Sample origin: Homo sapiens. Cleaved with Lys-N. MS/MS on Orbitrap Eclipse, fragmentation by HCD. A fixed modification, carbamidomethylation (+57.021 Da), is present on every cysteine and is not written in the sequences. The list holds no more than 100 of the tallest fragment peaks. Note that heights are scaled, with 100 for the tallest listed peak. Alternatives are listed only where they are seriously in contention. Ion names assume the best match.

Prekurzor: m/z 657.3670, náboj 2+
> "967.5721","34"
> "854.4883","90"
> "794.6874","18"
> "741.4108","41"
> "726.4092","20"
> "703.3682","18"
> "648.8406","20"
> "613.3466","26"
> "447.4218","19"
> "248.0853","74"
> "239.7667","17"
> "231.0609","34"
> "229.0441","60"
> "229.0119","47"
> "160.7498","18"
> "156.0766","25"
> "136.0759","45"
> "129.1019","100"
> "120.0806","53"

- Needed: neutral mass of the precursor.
  It comes to 1312.719 Da, via (m/z − 1.00728) × 2.

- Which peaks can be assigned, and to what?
  y2 +ND (248.09); b5 (613.35); b6 +Q (741.41); b7 +L (854.49); b8 +I (967.57); y2-NH3 (231.06)

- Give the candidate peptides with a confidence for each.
  KIEELQLIVND
Confidence: almost certain, 99%

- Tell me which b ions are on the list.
  b5, b6, b7 and b8.

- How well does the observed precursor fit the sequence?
  That is an error of -3.3 ppm, since the calculated m/z is 657.3692.

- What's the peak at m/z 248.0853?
  m/z 248.0853, ion y2, the last 2 residues (ND), charge 1+.